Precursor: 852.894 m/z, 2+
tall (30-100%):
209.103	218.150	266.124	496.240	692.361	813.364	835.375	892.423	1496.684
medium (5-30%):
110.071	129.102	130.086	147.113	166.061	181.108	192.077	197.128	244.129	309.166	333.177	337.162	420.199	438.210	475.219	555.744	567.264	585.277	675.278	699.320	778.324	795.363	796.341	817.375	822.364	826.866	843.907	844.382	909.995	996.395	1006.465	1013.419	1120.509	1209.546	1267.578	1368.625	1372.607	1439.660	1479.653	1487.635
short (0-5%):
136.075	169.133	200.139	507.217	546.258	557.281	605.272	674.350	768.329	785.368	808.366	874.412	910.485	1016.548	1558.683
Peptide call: AHGATFNNPCPVYDAK
Confidence: 99%
Could also be: none found
PTMs: none | Chemical formula: C75H109N21O23S | Explained intensity: 87% | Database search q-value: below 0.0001 | Precursor neutral mass: 1703.773 Da | Order taken from the database: none
Annotated peaks:
immonium H: 110.07
y(1)-H2O: 129.10
y(1)-NH3: 130.09
immonium Y: 136.08
y(1): 147.11
internal-PV-CO: 169.13
a(2): 181.11
internal-PV: 197.13
y(2)-H2O: 200.14
b(2): 209.10
y(2): 218.15
b(3): 266.12
a(4): 309.17
y(3): 333.18
b(4): 337.16
b(5)-H2O: 420.20
b(5): 438.21
internal-PVYD: 475.22
y(4): 496.24
b(10)²⁺: 507.22
internal-PVYDA: 546.26
b(11)²⁺: 555.74
a(6): 557.28
b(6)-H2O: 567.26
b(6): 585.28
b(12)²⁺: 605.27
y(6)-H2O: 674.35
internal-PCPVYD: 675.28
y(6): 692.36
b(7): 699.32
a(8): 785.37
y(7): 795.36
b(8)-NH3: 796.34
y(15)-H2O²⁺: 808.37
b(8): 813.36
y(15)²⁺: 817.38
p-NH3²⁺: 844.38
y(8)-H2O: 874.41
y(8): 892.42
b(10)-NH3: 996.40
y(9): 1006.47
b(10): 1013.42
y(10): 1120.51
b(12): 1209.55
y(11): 1267.58
y(12): 1368.63
b(13): 1372.61
y(13): 1439.66
y(14)-NH3: 1479.65
b(14): 1487.64
y(14): 1496.68
b(15): 1558.68

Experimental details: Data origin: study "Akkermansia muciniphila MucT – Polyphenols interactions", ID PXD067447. Sample source (organism): Akkermansia muciniphila ATCC BAA-835. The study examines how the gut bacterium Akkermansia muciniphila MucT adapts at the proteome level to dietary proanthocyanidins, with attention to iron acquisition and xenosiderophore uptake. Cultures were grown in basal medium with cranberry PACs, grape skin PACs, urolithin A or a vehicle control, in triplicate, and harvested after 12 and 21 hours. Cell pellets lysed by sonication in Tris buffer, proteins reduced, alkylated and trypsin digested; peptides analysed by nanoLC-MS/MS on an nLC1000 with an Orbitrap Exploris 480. Sample details: strain: MucT (ATCC BAA-835); material: cells; medium: basal medium; treatment: vehicle control; time: 21 h. Proteins were subjected to digestion with trypsin. Tandem mass spectra were obtained on Orbitrap Exploris 480 by means of HCD fragmentation.